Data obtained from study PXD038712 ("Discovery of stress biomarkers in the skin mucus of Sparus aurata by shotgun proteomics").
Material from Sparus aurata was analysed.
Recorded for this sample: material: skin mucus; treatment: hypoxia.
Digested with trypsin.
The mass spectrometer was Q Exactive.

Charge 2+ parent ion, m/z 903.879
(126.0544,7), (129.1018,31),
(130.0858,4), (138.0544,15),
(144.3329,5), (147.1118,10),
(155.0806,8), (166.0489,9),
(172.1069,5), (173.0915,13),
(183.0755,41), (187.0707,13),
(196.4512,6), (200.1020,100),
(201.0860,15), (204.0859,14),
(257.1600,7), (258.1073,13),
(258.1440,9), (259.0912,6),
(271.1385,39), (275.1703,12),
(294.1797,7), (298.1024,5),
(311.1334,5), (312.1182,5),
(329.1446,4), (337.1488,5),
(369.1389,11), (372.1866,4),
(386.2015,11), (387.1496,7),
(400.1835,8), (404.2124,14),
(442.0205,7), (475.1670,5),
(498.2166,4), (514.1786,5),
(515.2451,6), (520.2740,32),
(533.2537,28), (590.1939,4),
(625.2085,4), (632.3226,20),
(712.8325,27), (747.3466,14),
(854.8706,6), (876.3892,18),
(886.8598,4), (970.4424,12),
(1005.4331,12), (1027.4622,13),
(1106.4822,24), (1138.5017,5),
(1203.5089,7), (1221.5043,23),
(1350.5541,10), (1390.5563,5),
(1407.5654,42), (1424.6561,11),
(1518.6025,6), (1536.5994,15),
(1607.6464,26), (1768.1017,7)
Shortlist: {"AQAEGEDTEEDVEEQK": "almost certain"}
PTMs: none
Elemental formula: C71H111N19O36
Calculated mass: 1805.7439 Da
Share of listed intensity explained: 73%
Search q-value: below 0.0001
Species: Sparus aurata
Stretches of unproven order: A1-Q2
Explained peaks:
* 129.1018 = y1-18
* 130.0858 = y1-17
* 147.1118 = y1
* 172.1069 = a2
* 173.0915 = int. AE-28
* 183.0755 = b2-17
* 187.0707 = int. EG
* 200.1020 = b2
* 201.0860 = int. AE
* 257.1600 = y2-18
* 258.1073 = int. EQ
* 258.1440 = y2-17
* 259.0912 = int. EE
* 271.1385 = b3
* 275.1703 = y2
* 311.1334 = int. QAE-18
* 329.1446 = int. QAE
* 369.1389 = int. EEQ-18
* 372.1866 = a4
* 386.2015 = y3-18
* 387.1496 = int. EEQ
* 400.1835 = b4
* 404.2124 = y3
* 475.1670 = int. EDTE
* 515.2451 = y4-18
* 533.2537 = y4
* 632.3226 = y5
* 747.3466 = y6
* 876.3892 = y7
* 1005.4331 = y8
* 1106.4822 = y9
* 1221.5043 = y10
* 1350.5541 = y11
* 1407.5654 = y12
* 1518.6025 = y13-18
* 1536.5994 = y13
* 1607.6464 = y14